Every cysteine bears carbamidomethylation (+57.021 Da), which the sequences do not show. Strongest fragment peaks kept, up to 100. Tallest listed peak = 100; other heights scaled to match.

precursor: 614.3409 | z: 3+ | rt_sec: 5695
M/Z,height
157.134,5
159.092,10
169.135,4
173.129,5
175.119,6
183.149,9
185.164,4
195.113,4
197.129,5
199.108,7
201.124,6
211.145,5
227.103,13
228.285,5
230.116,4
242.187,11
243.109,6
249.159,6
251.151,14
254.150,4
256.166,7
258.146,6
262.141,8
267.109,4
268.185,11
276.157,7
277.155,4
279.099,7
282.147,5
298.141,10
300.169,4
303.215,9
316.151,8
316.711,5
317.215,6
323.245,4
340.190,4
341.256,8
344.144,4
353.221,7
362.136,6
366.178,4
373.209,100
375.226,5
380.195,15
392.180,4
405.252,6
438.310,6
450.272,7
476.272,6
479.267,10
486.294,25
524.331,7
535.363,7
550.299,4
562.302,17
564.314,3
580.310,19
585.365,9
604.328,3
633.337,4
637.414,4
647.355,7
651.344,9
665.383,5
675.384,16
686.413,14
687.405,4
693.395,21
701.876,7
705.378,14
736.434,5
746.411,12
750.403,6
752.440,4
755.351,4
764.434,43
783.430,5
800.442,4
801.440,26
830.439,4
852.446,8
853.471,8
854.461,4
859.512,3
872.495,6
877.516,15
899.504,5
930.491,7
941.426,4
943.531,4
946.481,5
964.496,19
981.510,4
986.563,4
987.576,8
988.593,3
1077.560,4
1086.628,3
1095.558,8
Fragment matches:
y2 +EK: 276.157
y3 +P: 373.209
y4 +L: 486.294
y5 +V: 585.365
y6 +T: 686.413
y7 +D: 801.440
y8 +Y: 964.496
b2 +LH: 251.151
b3 +E: 380.195
b4 +V: 479.267
b5 +T: 580.310
b6 +I: 693.395
b7 +A: 764.434
b8 +L: 877.516
b14++: 783.430
y2-H2O: 258.146
y8-H2O: 946.481
b5-H2O: 562.302
b6-H2O: 675.384
b8-H2O: 859.512
a7: 736.434
int. VT-CO: 173.129
int. LP-CO: 183.149
int. PE-CO: 199.108
int. VT: 201.124
int. LP: 211.145
int. PE: 227.103
int. LY-CO: 249.159
int. HE: 267.109
int. LY: 277.155
int. YD: 279.099
int. DTV-H2O: 298.141
int. DTV: 316.151
int. LPE: 340.190
int. HEV: 366.178
int. LYD: 392.180
Candidates, best first:
- LHEVTIALYDTVLPEK (99%)
PTMs: none
Chemical formula: C85H137N19O26
Calculated mass: 1839.9982 Da
Mass error: +1.4 ppm
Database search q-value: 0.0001
Protein: p23-like protein (692504, Q5CCL6)
Organism: Bombyx mori
Apparently also in the isolation window: LKVPPPINQFTQTLDK (3+), giving b2 242.187, y2 262.141, b3 341.256, y3 375.226, b4 438.310, y4 476.272, b5 535.363, y5 604.328, y6 705.378, y7 852.446

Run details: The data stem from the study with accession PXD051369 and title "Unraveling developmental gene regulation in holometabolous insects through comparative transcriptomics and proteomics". Sample origin: Bombyx mori. Sample conditions: material: whole animal; time: pupa, day 3 post-pupation; stage: pupa. Protein cleavage by trypsin. Fragment spectra were generated by HCD and measured on Orbitrap Exploris 480.